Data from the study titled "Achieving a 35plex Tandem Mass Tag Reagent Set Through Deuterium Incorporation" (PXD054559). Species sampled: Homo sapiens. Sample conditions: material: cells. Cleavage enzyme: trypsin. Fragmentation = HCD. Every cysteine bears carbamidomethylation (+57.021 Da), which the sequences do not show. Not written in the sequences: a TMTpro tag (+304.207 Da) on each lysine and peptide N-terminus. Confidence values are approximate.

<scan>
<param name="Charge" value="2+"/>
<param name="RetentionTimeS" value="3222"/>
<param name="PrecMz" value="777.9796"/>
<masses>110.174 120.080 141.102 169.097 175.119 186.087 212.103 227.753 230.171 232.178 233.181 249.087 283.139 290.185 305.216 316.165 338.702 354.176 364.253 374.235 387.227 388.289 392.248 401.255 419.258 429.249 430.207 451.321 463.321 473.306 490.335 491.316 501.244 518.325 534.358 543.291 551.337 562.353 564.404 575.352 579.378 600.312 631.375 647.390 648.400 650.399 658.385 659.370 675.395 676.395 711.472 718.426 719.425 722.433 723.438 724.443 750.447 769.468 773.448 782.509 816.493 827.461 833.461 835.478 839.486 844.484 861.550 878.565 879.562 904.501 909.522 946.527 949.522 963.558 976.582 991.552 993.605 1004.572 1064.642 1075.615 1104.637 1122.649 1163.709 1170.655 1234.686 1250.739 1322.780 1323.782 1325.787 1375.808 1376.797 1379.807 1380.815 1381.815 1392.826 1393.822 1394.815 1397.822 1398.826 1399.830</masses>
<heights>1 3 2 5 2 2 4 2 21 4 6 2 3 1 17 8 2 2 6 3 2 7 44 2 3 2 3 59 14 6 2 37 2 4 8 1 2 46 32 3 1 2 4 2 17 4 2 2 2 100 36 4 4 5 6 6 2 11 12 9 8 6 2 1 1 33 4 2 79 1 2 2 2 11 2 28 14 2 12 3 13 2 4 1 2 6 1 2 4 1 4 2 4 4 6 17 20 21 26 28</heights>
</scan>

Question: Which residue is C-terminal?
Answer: K, that is, lysine.

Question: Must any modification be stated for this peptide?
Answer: No, none to report.

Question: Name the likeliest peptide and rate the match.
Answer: SVANPAFLK - 99%

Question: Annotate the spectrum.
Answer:
676.395,b4
879.562,y5
451.321,y1
562.353,b3
392.248,b1
491.316,b2
711.472,y3
844.484,b6
564.404,y2
991.552,b7
305.216,intact tag
648.400,a4
463.321,a2
993.605,y6
1104.637,b8
773.448,b5
1064.642,y7
963.558,a7
769.468,precursor-NH3++
782.509,y4
316.165,internal-PAF
816.493,a6
534.358,a3
473.306,b2-H2O
827.461,b6-NH3
364.253,a1
169.097,internal-PA
1163.709,y8
212.103,internal-NP
120.080,immonium F
283.139,internal-ANP
430.207,internal-NPAF
354.176,internal-ANPA
429.249,internal-PAFL
976.582,y6-NH3
659.370,b4-NH3
186.087,internal-AN
141.102,internal-PA-CO
658.385,b4-H2O

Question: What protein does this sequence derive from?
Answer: Nuclear pore complex protein Nup88 (NUP88, Q99567), residues 540 to 548.